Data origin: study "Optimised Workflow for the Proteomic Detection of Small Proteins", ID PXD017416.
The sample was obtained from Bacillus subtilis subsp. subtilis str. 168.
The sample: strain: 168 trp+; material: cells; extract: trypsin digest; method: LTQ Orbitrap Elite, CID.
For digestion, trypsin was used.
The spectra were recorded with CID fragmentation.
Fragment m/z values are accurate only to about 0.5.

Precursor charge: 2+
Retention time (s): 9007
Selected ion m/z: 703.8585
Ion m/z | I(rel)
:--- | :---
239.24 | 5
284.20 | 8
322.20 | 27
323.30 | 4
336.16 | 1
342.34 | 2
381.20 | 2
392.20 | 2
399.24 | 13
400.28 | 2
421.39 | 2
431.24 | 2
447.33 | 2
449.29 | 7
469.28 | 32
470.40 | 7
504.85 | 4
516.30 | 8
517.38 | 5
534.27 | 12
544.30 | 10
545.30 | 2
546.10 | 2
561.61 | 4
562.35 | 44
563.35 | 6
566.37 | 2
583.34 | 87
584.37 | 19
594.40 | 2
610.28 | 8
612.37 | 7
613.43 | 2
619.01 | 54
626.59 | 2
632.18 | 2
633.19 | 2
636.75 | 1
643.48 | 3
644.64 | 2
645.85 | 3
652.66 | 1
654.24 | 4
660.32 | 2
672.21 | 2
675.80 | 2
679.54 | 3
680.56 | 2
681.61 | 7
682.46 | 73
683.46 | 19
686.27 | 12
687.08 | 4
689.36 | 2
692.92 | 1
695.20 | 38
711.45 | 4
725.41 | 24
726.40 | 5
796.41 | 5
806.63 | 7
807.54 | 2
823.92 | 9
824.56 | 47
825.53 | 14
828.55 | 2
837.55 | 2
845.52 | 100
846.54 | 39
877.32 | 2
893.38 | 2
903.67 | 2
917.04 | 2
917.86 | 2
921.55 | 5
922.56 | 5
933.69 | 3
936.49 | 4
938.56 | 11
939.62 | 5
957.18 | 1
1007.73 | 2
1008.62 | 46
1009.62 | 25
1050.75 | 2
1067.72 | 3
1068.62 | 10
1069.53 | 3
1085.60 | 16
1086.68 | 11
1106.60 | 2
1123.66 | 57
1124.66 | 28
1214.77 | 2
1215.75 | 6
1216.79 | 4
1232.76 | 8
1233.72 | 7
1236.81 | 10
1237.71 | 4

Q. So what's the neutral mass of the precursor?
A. It is 1405.702 Da, since (m/z − 1.00728) × 2 gives that value.

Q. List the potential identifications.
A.
* GLLDYYVNFFR: 99%

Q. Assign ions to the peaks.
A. 284.20 (b3); 322.20 (y2); 399.24 (b4); 400.28 (b4 iso1); 469.28 (y3); 470.40 (y3 iso1); 504.85 (y7^2+); 544.30 (b5-H2O); 545.30 (b5-H2O iso1); 562.35 (b5); 563.35 (b5 iso1); 566.37 (y4-NH3); 583.34 (y4); 584.37 (y4 iso1); 619.01 (y9^2+); 682.46 (y5); 683.46 (y5 iso1); 695.20 (precursor-H2O^2+); 725.41 (b6); 726.40 (b6 iso1); 824.56 (b7); 825.53 (b7 iso1); 845.52 (y6); 846.54 (y6 iso1); 921.55 (b8-NH3); 938.56 (b8); 939.62 (b8 iso1); 1008.62 (y7); 1009.62 (y7 iso1); 1067.72 (b9-H2O); 1068.62 (b9-NH3); 1069.53 (b9-NH3 iso1); 1085.60 (b9); 1086.68 (b9 iso1); 1106.60 (y8-NH3); 1123.66 (y8); 1124.66 (y8 iso1); 1232.76 (b10); 1233.72 (b10 iso1); 1236.81 (y9); 1237.71 (y9 iso1)

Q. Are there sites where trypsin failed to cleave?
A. No.

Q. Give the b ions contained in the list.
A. b3, b4, b5, b6, b7, b8, b9 and b10.

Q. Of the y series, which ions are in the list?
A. y2, y3, y4, y5, y6, y7, y8 and y9.